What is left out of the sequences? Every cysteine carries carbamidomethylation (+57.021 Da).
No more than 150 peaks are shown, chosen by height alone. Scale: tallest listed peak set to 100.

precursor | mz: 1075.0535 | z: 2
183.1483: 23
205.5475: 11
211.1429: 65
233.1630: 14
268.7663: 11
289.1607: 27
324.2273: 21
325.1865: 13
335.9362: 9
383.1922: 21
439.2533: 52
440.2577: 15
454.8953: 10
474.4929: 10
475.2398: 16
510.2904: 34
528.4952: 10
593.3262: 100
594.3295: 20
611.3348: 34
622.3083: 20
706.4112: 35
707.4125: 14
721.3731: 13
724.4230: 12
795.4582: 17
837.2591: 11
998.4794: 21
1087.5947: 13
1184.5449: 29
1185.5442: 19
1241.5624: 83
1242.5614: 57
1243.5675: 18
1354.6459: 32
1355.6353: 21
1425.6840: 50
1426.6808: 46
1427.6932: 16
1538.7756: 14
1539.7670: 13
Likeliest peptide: [Delta:H(2)C(2)]-LALDATIALGGENYVFWGGR (90%)
Mods: an acetaldehyde adduct on the N-terminus | Error: -3.7 ppm | Backbone bonds with an ion: 14 of 19 | From protein: Xylose isomerase (xylA, A5FID3) | Location: 177-196 | Precursor neutral mass: 2148.092 Da
Assigned peaks: {"183.1483": "a2+", "211.1429": "b2+", "289.1607": "y3+", "324.2273": "b3+", "439.2533": "b4+", "440.2577": "b4+ M+1", "475.2398": "y4+", "510.2904": "b5+", "593.3262": "b6-H2O+", "594.3295": "b6-H2O+ M+1", "611.3348": "b6+", "622.3083": "y5+", "706.4112": "b7-H2O+", "707.4125": "b7-H2O+ M+1", "721.3731": "y6+", "724.4230": "b7+", "795.4582": "b8+", "998.4794": "y8+", "1184.5449": "y10+", "1185.5442": "y10+ M+1", "1241.5624": "y11+", "1242.5614": "y11+ M+1", "1243.5675": "y11+ M+2", "1354.6459": "y12+", "1425.6840": "y13+", "1426.6808": "y13+ M+1", "1427.6932": "y13+ M+2", "1538.7756": "y14+", "1539.7670": "y14+ M+1"}

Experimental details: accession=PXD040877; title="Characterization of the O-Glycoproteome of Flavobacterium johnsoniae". organism=Flavobacterium johnsoniae UW101. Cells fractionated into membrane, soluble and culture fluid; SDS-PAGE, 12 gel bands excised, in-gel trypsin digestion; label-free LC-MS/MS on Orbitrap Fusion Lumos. The sample: strain: UW101; material: soluble fraction; extract: SDS-PAGE gel bands, trypsin digest. The digest was prepared with trypsin. Data were collected on Orbitrap Fusion Lumos.